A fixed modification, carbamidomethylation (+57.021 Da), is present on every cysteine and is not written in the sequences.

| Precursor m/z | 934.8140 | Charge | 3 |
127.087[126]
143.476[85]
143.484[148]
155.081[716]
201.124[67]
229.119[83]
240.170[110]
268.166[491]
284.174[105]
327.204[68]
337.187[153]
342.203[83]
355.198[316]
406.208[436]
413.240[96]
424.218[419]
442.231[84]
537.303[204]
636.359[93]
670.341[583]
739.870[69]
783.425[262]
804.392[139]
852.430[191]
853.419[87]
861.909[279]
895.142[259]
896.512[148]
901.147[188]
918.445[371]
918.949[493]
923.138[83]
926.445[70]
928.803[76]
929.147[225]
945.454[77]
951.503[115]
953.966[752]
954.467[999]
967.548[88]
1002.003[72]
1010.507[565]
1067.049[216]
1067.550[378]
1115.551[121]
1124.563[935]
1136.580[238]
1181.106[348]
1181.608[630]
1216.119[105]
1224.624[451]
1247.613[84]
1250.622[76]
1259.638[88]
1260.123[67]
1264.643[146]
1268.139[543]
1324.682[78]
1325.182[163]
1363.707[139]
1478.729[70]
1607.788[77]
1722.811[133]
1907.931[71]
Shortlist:
1. (+26)-AGLSSIDLLALDEDVQGQVSESHKHK (prob. 0.85)
PTMs: an acetaldehyde adduct on the N-terminus
Monoisotopic mass: 2801.4196 Da
Share of listed intensity explained: 88%
Bonds covered: 19 of 25
Protein's organism: Caenorhabditis elegans
Order not fixed by the main ion series: A1-G2, G17-Q18, S20-E21, S22-K24, H25-K26
Labelled peaks:
127.087: a2
155.081: b2
201.124: int LS
229.119: int ID
240.170: a3
268.166: b3
284.174: y2
327.204: a4
337.187: b4-H2O
342.203: int IDL
355.198: b4
413.240: int DLLA
424.218: b5-H2O
442.231: b5
537.303: b6-H2O
636.359: y5
670.341: b7
739.870: y13++
783.425: b8
804.392: y14++
852.430: y7
861.909: y15++
896.512: b9
918.445: y16++
918.949: y16++ 13C
928.803: precursor-H2O+++
929.147: precursor-NH3+++
945.454: y17-NH3++
951.503: y8
953.966: y17++
954.467: y17++ 13C
967.548: b10
1002.003: y18-NH3++
1010.507: y18++
1067.049: y19++
1067.550: y19++ 13C
1115.551: y20-H2O++
1124.563: y20++
1136.580: y10
1181.106: y21++
1181.608: y21++ 13C
1216.119: y22-NH3++
1224.624: y22++
1247.613: y11-NH3
1260.123: b24++
1264.643: y11
1268.139: y23++
1363.707: y12
1478.729: y13
1607.788: y14
1722.811: y15

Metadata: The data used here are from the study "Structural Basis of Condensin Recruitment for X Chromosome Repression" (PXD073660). The sample comes from Caenorhabditis elegans. Sample conditions: treatment: BS3 cross-linking; dose: 0.5 mM BS3; extract: in-gel trypsin digest of cross-linked bands. Protease used: trypsin. Mass spectrometer: Orbitrap Ascend.